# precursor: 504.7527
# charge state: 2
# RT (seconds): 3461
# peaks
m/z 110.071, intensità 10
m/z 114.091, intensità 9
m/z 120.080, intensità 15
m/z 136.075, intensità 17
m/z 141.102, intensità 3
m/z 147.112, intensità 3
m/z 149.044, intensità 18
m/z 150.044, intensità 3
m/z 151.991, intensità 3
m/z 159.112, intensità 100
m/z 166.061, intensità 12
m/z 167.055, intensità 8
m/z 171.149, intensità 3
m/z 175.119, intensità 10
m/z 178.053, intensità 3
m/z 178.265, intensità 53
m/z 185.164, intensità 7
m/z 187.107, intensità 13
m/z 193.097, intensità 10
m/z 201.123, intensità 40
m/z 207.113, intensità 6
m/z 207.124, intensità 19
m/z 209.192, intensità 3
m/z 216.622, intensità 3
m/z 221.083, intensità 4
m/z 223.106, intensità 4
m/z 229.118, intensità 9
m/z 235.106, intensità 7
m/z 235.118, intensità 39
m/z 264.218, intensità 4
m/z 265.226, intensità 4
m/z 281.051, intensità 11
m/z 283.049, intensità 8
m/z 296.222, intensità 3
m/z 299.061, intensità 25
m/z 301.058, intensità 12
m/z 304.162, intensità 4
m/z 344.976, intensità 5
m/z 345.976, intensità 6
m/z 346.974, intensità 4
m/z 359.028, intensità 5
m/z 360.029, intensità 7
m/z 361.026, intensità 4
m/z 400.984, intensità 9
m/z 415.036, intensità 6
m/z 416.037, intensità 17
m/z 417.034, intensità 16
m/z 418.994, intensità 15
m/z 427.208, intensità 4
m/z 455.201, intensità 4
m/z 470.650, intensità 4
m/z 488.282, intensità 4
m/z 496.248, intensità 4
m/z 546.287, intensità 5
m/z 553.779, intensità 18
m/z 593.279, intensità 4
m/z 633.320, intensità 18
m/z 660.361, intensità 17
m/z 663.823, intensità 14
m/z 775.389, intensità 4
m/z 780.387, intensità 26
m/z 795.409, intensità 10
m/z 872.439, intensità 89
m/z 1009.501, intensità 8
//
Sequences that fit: {"DIFSLEER": "almost certain"}
Share of listed intensity explained: 15% | Protein match: Sodium/calcium exchanger membrane region domain-containing protein (A0A096P1G4) | Protein positions: 123-130 | Precursor neutral mass: 1007.491 Da | Order not fixed by the main ion series: D1-I2, L5-E6
Peak labels: 120.080 [immonium F] | 175.119 [y1+] | 201.123 [a2+] | 229.118 [b2+] | 304.162 [y2+] | 546.287 [y4+] | 633.320 [y5+] | 780.387 [y6+]
Probably mixed in: SVGYPHPDWIWR, 3+, precursor 504.92. Ions: 187.107 [b2+] | 660.361 [y4+] | 775.389 [y5+] | 872.439 [y6+] | 1009.501 [y7+]

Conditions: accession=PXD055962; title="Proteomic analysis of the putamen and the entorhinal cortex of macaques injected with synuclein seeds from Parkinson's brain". Recorded for this sample: organism: Papio (baboon). Protein cleavage by trypsin. Fragmentation by HCD; spectra measured on Orbitrap Fusion Lumos.